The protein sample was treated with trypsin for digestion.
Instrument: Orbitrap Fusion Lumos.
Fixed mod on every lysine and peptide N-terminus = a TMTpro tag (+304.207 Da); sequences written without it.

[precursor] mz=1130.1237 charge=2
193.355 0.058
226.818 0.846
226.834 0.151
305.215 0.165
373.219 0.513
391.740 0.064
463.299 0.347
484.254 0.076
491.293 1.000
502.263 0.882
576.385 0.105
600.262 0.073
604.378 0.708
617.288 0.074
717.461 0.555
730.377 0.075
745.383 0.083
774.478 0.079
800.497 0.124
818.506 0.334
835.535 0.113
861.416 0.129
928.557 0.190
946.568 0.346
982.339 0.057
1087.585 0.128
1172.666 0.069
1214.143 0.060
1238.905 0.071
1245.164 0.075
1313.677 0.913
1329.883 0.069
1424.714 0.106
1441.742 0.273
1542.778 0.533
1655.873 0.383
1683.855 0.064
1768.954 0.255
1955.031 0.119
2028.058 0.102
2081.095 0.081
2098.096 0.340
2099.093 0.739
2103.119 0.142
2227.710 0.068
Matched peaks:
| m/z | ion |
|---|---|
| 305.215 | intact tag |
| 373.219 | y3 |
| 463.299 | a1 |
| 484.254 | y4-18 |
| 491.293 | b1 |
| 502.263 | y4 |
| 576.385 | a2 |
| 600.262 | y5-17 |
| 604.378 | b2 |
| 617.288 | y5 |
| 717.461 | b3 |
| 730.377 | y6 |
| 800.497 | b4-18 |
| 818.506 | b4 |
| 861.416 | y7 |
| 928.557 | b5-18 |
| 946.568 | b5 |
| 1087.585 | y9 |
| 1172.666 | b7 |
| 1313.677 | y11 |
| 1424.714 | y12-17 |
| 1441.742 | y12 |
| 1542.778 | y13 |
| 1655.873 | y14 |
| 1768.954 | y15 |
Call: WLLTQPEILMLDEPTR
Confidence: 99%
Close rivals: none in contention
Modified residues: only the fixed ones; Elemental formula: C97[13C]7H168N22[15N]2O29S; Matched intensity: 71%; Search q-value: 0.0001; Order not shown by the fragments: P6-E7, P14-R16